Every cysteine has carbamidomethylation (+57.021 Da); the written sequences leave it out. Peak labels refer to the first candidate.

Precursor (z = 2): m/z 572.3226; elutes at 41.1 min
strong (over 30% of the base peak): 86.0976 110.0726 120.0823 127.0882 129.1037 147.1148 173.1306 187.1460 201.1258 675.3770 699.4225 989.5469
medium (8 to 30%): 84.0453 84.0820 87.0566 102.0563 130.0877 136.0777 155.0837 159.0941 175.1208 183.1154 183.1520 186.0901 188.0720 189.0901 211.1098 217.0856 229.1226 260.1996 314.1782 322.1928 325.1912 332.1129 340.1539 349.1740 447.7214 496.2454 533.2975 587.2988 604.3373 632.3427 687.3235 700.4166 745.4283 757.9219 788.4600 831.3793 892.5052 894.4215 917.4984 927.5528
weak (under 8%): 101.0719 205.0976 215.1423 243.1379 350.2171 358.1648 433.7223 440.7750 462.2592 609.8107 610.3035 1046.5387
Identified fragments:
m/z 175.1208: y1 +R
m/z 632.3427: y6
m/z 745.4283: y7 +I
m/z 892.5052: y8 +F
m/z 989.5469: y9 +P
m/z 155.0837: b2 +GP
m/z 127.0882: a2
m/z 84.0453: E-H2O immonium
m/z 86.0976: L/I immonium
m/z 102.0563: E immonium
m/z 120.0823: F immonium
Best match: GPPFISEAAVR
ID confidence: 0.60
Other possibilities: other (prob. 0.40)

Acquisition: This sample is of Homo sapiens origin. Conditions of this sample: strain: HK-2; material: cells; treatment: sodium oxalate. Digested with trypsin. MS instrument: Q Exactive | fragmentation: HCD.